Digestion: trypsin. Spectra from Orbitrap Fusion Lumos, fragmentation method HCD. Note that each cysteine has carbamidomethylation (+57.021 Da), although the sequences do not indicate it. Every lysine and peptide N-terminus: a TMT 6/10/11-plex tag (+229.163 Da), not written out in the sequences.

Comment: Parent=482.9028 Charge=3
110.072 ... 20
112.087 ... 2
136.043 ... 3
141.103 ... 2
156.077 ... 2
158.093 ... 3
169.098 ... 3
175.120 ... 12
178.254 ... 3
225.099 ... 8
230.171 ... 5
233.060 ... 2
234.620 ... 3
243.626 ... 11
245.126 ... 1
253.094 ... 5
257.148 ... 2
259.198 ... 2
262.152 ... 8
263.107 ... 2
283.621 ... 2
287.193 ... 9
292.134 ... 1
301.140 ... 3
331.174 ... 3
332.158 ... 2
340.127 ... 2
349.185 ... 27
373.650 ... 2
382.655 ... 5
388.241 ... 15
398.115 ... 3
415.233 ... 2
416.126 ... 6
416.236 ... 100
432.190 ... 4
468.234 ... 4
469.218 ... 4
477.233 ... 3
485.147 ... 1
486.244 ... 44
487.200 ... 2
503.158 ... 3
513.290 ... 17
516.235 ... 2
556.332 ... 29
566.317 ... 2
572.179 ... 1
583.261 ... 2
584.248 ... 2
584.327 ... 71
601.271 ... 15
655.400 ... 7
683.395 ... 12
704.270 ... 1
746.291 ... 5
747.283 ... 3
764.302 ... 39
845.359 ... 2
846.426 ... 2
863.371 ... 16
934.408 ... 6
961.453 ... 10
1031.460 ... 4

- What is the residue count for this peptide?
  A total of 11 residues.

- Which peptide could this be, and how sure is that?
  GEPAVM[Dioxidation]DHSSR - 90%

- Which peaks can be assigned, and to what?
  H immonium: 110.072
R-NH3 immonium: 112.087
int. PA-CO: 141.103
y1-NH3: 158.093
int. PA: 169.098
y1: 175.120
int. HS: 225.099
tag ion: 230.171
y4-H2O++: 234.620
y4++: 243.626
y2-NH3: 245.126
int. DH: 253.094
a1: 259.198
y2: 262.152
int. VM[Dioxidation]: 263.107
b1: 287.193
y5-H2O++: 292.134
y5++: 301.140
y3-H2O: 331.174
y3-NH3: 332.158
int. DHS: 340.127
y3: 349.185
y6-H2O++: 373.650
y6++: 382.655
a2: 388.241
int. M[Dioxidation]DH: 416.126
b2: 416.236
y7++: 432.190
y4-H2O: 468.234
y4-NH3: 469.218
y4: 486.244
int. M[Dioxidation]DHS: 503.158
b3: 513.290
y9++: 516.235
a4: 556.332
b4-H2O: 566.317
y5-H2O: 583.261
y5-NH3: 584.248
b4: 584.327
y5: 601.271
a5: 655.400
b5: 683.395
y6-H2O: 746.291
y6-NH3: 747.283
y6: 764.302
y7-H2O: 845.359
b6: 846.426
y7: 863.371
y8: 934.408
b7: 961.453
y9: 1031.460